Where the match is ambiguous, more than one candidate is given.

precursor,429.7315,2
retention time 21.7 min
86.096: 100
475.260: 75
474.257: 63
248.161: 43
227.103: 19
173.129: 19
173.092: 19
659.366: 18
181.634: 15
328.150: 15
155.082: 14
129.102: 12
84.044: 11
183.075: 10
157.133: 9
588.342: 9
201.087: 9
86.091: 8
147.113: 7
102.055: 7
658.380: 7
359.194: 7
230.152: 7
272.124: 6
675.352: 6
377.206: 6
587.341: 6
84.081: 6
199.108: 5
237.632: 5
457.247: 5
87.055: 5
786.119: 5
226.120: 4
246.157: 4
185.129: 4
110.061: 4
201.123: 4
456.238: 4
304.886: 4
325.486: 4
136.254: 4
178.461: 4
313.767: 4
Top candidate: EAALPETK - 99%
Modifications: none | Calculated mass: 857.4494 Da | Intensity explained: 63% | Cleavage: one end was not made by the enzyme
Annotated peaks: 147.113: y1; 248.161: y2; 377.206: y3; 474.257: y4; 237.632: y4++; 587.341: y5; 658.380: y6; 201.087: b2; 272.124: b3; 129.102: y1-H2O; 230.152: y2-H2O; 359.194: y3-H2O; 183.075: b2-H2O; 102.055: a1; 173.092: a2; 157.133: int AL-CO; 185.129: int AL; 199.108: int PE-CO; 227.103: int PE; 328.150: int PET; 84.044: imm. E-H2O; 84.081: imm. K-NH3; 86.096: imm. L/I

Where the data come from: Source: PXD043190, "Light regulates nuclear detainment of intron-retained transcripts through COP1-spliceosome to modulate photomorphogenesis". Taxon: Arabidopsis thaliana. Sample conditions: genotype: DCS1 overexpression (YFP tag); treatment: immunoprecipitation bait DCS1 (YFP tag). Peptides were generated by digestion with trypsin. Spectra were recorded on Orbitrap Fusion using HCD fragmentation.